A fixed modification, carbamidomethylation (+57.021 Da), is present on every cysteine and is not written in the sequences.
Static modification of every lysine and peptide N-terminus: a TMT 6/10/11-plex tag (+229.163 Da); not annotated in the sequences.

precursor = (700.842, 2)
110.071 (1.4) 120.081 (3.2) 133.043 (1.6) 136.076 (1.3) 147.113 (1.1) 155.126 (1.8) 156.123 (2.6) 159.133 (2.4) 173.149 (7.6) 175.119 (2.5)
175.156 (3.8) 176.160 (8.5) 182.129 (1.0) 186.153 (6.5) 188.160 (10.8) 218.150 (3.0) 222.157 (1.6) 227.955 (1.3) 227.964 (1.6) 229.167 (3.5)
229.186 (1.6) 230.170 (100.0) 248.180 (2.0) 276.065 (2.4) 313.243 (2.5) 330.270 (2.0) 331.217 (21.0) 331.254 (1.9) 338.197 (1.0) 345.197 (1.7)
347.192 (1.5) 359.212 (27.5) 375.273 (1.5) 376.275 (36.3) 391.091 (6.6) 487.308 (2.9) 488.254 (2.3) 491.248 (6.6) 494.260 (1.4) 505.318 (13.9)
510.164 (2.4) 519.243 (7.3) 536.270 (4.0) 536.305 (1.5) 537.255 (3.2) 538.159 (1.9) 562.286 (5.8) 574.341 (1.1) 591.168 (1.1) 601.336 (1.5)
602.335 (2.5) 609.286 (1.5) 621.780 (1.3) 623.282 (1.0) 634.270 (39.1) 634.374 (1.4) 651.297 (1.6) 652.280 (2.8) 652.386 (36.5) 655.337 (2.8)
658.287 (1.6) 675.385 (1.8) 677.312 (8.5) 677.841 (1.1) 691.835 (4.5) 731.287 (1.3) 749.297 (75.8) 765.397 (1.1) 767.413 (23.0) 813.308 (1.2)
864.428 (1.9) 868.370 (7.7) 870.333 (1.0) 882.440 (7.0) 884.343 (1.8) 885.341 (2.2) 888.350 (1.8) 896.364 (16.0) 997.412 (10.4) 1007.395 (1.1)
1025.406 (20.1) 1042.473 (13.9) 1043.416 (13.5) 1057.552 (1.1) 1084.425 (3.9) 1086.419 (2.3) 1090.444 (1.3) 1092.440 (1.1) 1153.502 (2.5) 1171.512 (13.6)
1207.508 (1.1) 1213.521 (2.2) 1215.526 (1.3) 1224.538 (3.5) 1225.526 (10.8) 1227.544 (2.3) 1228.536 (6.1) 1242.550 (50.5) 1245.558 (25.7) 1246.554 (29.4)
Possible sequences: {"ECDDFEK": 0.99}
PTMs: only the fixed ones; Bonds covered: 6 of 6; From protein: Karst, isoform E (kst, A8JNJ6); Organism: Drosophila melanogaster; Precursor neutral mass: 1399.669 Da
Peaks accounted for:
- 120.08: F immonium
- 133.04: C(cam) immonium
- 230.17: intact tag
- 276.07: int. CD
- 331.22: a1
- 359.21: b1
- 376.28: y1
- 391.09: int. CDD
- 487.31: y2-H2O
- 491.25: a2
- 505.32: y2
- 519.24: b2
- 538.16: int. CDDF
- 634.27: b3
- 634.37: y3-H2O
- 652.39: y3
- 691.84: p-H2O^2
- 731.29: b4-H2O
- 749.30: b4
- 767.41: y4
- 864.43: y5-H2O
- 868.37: a5
- 882.44: y5
- 896.36: b5
- 997.41: a6
- 1007.40: b6-H2O
- 1025.41: b6
- 1042.47: y6

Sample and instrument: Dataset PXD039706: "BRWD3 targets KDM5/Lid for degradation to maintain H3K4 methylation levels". Organism(s): Drosophila melanogaster. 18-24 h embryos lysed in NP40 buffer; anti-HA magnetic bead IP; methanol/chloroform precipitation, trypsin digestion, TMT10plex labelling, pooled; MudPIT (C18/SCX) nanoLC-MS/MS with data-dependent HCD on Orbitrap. Sample conditions: material: embryos; time: 18-24 h after egg laying; extract: anti-HA immunoprecipitation; mixed conditions: BRWD3-HA IP and Oregon-R control IP, 3 replicates each. The digestion used trypsin. Spectra were recorded on Orbitrap Fusion using HCD fragmentation.